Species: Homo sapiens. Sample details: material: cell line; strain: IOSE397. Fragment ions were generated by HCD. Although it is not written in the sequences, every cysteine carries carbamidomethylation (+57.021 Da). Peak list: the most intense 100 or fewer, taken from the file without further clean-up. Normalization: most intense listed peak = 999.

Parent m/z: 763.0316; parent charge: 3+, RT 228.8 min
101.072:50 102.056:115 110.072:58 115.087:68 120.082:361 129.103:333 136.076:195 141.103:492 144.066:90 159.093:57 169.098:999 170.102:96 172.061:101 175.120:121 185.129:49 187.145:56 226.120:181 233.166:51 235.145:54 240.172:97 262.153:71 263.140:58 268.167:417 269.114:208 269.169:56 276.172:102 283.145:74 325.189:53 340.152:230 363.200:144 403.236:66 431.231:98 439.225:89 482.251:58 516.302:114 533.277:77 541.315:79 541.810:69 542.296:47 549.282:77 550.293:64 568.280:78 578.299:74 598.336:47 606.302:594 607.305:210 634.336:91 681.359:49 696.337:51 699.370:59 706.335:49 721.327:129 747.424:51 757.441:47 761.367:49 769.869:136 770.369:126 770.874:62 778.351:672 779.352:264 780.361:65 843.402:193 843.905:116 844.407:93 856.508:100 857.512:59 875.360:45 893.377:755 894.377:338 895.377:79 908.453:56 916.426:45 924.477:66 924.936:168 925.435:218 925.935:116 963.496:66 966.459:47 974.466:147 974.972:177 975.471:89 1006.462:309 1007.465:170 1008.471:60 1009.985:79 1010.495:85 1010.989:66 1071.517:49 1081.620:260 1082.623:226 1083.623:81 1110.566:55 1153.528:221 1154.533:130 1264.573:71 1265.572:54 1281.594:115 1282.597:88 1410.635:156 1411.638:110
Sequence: [+42.0106]-EPAVYFKEQFLDGDGWTSR
ID confidence: very strong
Other candidates: none
Mass error: +6.0 ppm
Backbone bonds with an ion: 18 of 18
Protein: Calreticulin (CALR, P27797)
Location: 18-36
Organism: Homo sapiens
Peak assignments: [(175.120, "y(1)"), (262.153, "y(2)"), (363.200, "y(3)"), (549.282, "y(4)"), (606.302, "y(5)"), (721.327, "y(6)"), (778.351, "y(7)"), (893.377, "y(8)"), (1006.462, "y(9)"), (1153.528, "y(10)"), (1281.594, "y(11)"), (1410.635, "y(12)"), (769.869, "y(13)++"), (843.402, "y(14)++"), (924.936, "y(15)++"), (974.466, "y(16)++"), (1009.985, "y(17)++"), (172.061, "b(1)"), (269.114, "b(2)"), (340.152, "b(3)"), (439.225, "b(4)"), (875.360, "y(8)-H2O"), (916.426, "y(15)-NH3++"), (144.066, "a(1)"), (141.103, "PA-CO internal"), (169.098, "PA internal"), (235.145, "VY-CO internal"), (263.140, "VY internal"), (268.167, "PAV internal"), (276.172, "FK internal"), (431.231, "PAVY internal"), (533.277, "FKEQ internal"), (568.280, "YFKE internal"), (578.299, "PAVYF internal"), (101.072, "imm(Q)"), (102.056, "imm(E)"), (120.082, "imm(F)"), (136.076, "imm(Y)"), (159.093, "imm(W)"), (170.102, "PA internal isotope"), (269.169, "PAV internal isotope"), (607.305, "y(5) isotope"), (770.369, "y(13)++ isotope"), (770.874, "y(13)++ 2nd isotope"), (779.352, "y(7) isotope"), (780.361, "y(7) 2nd isotope"), (843.905, "y(14)++ isotope"), (844.407, "y(14)++ 2nd isotope"), (894.377, "y(8) isotope"), (895.377, "y(8) 2nd isotope"), (925.435, "y(15)++ isotope"), (925.935, "y(15)++ 2nd isotope"), (974.972, "y(16)++ isotope"), (975.471, "y(16)++ 2nd isotope"), (1007.465, "y(9) isotope"), (1008.471, "y(9) 2nd isotope"), (1010.495, "y(17)++ isotope"), (1010.989, "y(17)++ 2nd isotope"), (1154.533, "y(10) isotope"), (1282.597, "y(11) isotope"), (1411.638, "y(12) isotope")]